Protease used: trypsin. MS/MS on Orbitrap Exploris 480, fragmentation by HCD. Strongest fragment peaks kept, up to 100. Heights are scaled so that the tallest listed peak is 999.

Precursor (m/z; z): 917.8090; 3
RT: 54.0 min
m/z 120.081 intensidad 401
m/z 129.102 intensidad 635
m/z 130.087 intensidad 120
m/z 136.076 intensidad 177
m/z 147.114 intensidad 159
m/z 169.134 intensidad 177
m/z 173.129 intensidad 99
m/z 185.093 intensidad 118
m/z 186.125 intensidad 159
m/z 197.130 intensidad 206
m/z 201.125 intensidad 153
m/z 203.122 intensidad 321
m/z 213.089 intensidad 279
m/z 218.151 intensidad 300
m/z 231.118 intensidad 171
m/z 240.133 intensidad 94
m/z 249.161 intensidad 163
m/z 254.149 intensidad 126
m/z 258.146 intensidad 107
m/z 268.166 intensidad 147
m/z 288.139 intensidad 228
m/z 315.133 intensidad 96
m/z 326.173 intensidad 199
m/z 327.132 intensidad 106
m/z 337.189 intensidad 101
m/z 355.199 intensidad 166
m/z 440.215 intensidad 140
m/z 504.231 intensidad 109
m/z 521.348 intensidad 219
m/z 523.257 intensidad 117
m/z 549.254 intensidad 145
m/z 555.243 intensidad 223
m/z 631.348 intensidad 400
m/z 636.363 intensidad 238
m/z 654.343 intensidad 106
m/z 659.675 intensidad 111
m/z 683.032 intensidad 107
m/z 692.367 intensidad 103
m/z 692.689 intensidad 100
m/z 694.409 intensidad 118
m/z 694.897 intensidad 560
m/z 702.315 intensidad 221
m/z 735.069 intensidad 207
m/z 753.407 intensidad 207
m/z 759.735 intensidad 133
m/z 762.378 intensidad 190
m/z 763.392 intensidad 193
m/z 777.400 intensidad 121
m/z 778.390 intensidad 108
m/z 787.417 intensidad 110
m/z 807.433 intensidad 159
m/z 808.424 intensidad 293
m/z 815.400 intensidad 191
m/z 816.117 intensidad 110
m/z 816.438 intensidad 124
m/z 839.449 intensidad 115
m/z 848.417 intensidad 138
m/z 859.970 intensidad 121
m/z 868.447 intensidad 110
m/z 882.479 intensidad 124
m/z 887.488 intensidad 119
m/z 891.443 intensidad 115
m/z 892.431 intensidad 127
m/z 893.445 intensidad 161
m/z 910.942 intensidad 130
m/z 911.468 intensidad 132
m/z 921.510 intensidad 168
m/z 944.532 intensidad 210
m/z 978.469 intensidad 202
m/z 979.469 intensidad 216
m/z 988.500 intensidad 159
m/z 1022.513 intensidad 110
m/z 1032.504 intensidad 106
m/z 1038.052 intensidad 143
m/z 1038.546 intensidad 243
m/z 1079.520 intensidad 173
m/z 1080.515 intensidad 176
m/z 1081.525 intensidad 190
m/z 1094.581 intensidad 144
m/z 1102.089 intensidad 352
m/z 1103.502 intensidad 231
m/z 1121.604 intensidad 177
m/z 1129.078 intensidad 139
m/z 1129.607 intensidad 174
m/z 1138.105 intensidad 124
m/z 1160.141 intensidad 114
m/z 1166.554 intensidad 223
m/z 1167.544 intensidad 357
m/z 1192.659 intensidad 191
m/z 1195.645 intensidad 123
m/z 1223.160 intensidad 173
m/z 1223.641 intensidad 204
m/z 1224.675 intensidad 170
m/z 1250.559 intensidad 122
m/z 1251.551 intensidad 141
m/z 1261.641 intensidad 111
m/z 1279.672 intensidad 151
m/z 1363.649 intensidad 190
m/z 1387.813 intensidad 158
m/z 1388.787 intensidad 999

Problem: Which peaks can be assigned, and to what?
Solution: {"147.114": "y1+", "521.348": "y4+", "808.424": "y7+", "921.510": "y8+", "1192.659": "y11+", "1388.787": "y13+", "694.897": "y13++", "882.479": "y16++", "1102.089": "y20++", "231.118": "b2+", "288.139": "b3+", "549.254": "b5+", "1103.502": "b10+", "1250.559": "b11+", "1363.649": "b12+", "129.102": "y1-H2O+", "130.087": "y1-NH3+", "1223.641": "y22-H2O++", "203.122": "a2+", "258.146": "int(VAS)", "268.166": "int(PVA)", "327.132": "int(NPD)", "355.199": "int(PVAS)", "440.215": "int(PDNI)", "555.243": "int(PDNID)", "702.315": "int(PDNIDF)", "120.081": "imm. F", "1251.551": "b11+ iso1"}

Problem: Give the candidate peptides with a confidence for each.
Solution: MVGFNPDNIDFIPVASLLGDN(deam)VFKK
Confidence: probable

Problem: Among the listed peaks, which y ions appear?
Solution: y1, y4, y7, y8, y11, y13, y16 and y20.

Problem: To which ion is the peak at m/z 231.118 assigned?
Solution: The peak at m/z 231.118 is b2+: the first 2 residues (MV), charge 1+.

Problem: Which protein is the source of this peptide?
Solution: Elongation factor 1-alpha (tuf, Q6LXI1, Methanococcus maripaludis), residues 175 to 199.

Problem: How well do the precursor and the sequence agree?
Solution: m/z (calc) = 917.8069; error = +2.3 ppm.